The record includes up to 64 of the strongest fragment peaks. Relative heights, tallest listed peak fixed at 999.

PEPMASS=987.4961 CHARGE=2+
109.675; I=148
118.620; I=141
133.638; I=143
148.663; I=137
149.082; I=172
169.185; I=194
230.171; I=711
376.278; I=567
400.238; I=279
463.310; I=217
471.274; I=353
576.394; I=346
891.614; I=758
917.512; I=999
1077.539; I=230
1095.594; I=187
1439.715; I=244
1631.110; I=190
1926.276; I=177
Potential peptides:
#1 (+229.16)-M(+15.99)SAPQHC(+57.02)PEDISK(+229.16) 99%
Modifications: a TMT 6/10/11-plex tag on the N-terminus, oxidation on M1, carbamidomethylation on C7 and a TMT 6/10/11-plex tag on K13
Theoretical neutral mass: 1972.9752 Da
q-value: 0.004
Organism: Homo sapiens
Measured neutral mass: 1972.978 Da
Interpreted peaks:
109.675; I=148 ?
118.620; I=141 ?
133.638; I=143 ?
148.663; I=137 ?
149.082; I=172 ?
169.185; I=194 ?
230.171; I=711 intact tag
376.278; I=567 y1
400.238; I=279 b2-CH4SO
463.310; I=217 y2
471.274; I=353 b3-CH4SO
576.394; I=346 y3
891.614; I=758 ?
917.512; I=999 y6
1077.539; I=230 y7
1095.594; I=187 ?
1439.715; I=244 y10
1631.110; I=190 ?
1926.276; I=177 ?

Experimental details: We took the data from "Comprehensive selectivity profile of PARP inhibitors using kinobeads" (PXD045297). The specimen is from Homo sapiens. Experimental condition: material: lysate mix of HEK293, K-562, HepG2 cells and placenta; method: kinobeads pull-down, TMT labelled. Enzyme: trypsin.